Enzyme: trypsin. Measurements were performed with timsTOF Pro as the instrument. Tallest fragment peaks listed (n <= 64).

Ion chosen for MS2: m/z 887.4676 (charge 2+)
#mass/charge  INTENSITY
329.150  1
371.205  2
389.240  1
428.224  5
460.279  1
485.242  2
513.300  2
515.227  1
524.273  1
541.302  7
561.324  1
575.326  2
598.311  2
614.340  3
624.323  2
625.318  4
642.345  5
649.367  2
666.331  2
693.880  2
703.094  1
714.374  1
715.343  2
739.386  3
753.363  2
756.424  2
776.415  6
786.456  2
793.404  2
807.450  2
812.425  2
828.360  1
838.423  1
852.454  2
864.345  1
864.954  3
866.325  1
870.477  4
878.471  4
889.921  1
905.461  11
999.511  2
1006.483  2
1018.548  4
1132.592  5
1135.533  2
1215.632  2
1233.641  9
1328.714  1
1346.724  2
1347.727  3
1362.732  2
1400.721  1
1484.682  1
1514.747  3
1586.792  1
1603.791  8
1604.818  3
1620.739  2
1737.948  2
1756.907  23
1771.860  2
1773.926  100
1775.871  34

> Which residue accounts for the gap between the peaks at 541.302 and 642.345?
The spacing comes out at 101.043. That corresponds to threonine (T), residue mass 101.048.

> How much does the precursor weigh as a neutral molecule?
(m/z − 1.00728) × 2 = 1772.921 Da.

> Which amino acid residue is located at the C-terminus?
Lysine [K].

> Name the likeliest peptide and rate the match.
1) VAQELTNLEQSTAEIK	very strong, 99%

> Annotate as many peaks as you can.
internal-AQE (329.15) | y3 (389.24) | y4 (460.28) | b5-NH3 (524.27) | b5 (541.30) | y5 (561.32) | b6-NH3 (625.32) | b6 (642.35) | y7 (776.42) | y14-H2O++ (793.40) | b8-NH3 (852.45) | p-H2O++ (878.47) | y8 (905.46) | y9 (1018.55) | y10 (1132.59) | y11-H2O (1215.63) | y11 (1233.64) | y12-H2O (1328.71) | y12 (1346.72) | y12 M+1 (1347.73) | b14 (1514.75) | y14-NH3 (1586.79) | p (1773.93)

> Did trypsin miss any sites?
None were missed.

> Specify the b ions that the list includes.
b5, b6 and b14.

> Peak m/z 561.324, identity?
The identity of the m/z 561.324 peak is y5: the last 5 residues (TAEIK), charge 1+.